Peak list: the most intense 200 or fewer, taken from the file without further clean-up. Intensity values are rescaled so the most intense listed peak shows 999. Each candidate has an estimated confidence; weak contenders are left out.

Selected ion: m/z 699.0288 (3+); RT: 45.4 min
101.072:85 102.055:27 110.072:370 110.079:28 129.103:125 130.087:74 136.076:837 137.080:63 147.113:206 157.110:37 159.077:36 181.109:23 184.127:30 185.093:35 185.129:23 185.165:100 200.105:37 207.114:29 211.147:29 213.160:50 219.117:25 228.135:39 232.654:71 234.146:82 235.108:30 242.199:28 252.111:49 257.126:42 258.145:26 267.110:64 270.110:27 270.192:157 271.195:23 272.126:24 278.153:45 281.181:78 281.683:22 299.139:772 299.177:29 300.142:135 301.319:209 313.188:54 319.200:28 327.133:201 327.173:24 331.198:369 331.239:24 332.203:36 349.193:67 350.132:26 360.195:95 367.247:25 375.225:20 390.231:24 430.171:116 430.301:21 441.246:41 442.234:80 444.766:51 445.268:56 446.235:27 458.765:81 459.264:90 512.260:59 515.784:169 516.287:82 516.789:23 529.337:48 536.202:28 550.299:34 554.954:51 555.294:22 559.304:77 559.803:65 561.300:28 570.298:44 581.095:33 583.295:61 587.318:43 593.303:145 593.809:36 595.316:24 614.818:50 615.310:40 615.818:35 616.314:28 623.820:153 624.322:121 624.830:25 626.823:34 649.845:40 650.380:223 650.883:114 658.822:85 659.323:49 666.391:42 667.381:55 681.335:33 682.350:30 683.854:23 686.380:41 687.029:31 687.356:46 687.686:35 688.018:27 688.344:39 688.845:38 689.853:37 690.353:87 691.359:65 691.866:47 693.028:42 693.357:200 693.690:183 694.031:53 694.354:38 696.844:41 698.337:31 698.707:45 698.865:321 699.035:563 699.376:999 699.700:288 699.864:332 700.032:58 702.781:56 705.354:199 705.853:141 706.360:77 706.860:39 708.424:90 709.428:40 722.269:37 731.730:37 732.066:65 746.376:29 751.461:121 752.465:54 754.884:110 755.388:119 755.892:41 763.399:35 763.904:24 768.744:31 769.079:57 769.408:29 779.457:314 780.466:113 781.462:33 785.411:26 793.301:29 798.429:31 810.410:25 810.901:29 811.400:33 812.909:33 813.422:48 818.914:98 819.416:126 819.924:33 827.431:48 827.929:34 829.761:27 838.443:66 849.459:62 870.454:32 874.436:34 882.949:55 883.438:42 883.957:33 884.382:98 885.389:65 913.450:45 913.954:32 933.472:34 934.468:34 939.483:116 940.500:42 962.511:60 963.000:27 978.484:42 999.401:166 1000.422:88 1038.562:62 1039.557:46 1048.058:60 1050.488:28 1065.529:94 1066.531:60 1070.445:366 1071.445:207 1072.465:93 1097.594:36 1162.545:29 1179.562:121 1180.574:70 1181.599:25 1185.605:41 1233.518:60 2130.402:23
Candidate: RIPPPFAHNSEYVQQPSK (very high)
Chemical formula: C95H143N27O27 | Theoretical neutral mass: 2094.0647 Da | Precursor error: -0.0 ppm | Intensity explained: 46% | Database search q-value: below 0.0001 | Organism: Mus musculus | Observed mass: 2094.065 Da
Peaks accounted for:
y1	147.113
y2	234.146
y3	331.198
y4	459.264
y5	587.318
y6	686.380
y7	849.459
y8	978.484
y9	1065.529
y10	1179.562
y11++	658.822
y16++	913.450
b2	270.192
b3	367.247
b3++	184.127
b4++	232.654
b5++	281.181
b6	708.424
b7	779.457
b7++	390.231
b8++	458.765
b9++	515.784
b10++	559.304
b11++	623.820
b12++	705.354
b13++	754.884
b14++	818.914
b15++	882.949
y1-H2O	129.103
y1-NH3	130.087
y3-H2O	313.188
y4-H2O	441.246
y4-NH3	442.234
y5-NH3	570.298
y10-NH3	1162.545
b10-H2O++	550.299
b11-H2O++	614.818
b11-NH3++	615.310
b12-NH3++	696.844
b13-NH3++	746.376
b14-NH3++	810.410
b15-NH3++	874.436
a2	242.199
a7	751.461
parent-H2O+++	693.028
parent-NH3+++	693.357
parent+++	699.035
internal PS	185.093
internal VQ	228.135
internal HN	252.111
internal QQ	257.126
immonium Q	101.072
immonium E	102.055
immonium H	110.072
immonium Y	136.076
immonium Y M+1	137.080
b2 M+1	271.195
b5++ M+1	281.683
y3 M+1	332.203
b9++ M+1	516.287
b9++ M+2	516.789
b10++ M+1	559.803
b11++ M+1	624.322
y11++ M+1	659.323
parent-NH3+++ M+1	693.690
parent-NH3+++ M+2	694.031
b12++ M+1	705.853
b12++ M+2	706.360
b12++ M+3	706.860
b6 M+1	709.428
a7 M+1	752.465
b13++ M+1	755.388
b13++ M+2	755.892
b7 M+1	780.466
b14++ M+1	819.416
b14++ M+2	819.924
y16++ M+1	913.954
y9 M+1	1066.531
y10 M+1	1180.574
Another precursor seems to contribute: YYADGEDAYAMK (2+, m/z 698.79): y2 278.153, b2 327.133, y3 349.193, y5 583.295, y8 884.382, y10 1070.445, y11 1233.518

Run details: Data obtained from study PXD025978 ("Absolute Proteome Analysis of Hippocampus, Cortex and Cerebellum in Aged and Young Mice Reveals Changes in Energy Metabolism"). The sample originates from Mus musculus. Proteins were subjected to digestion with trypsin. Instrument: Q Exactive HF, HCD.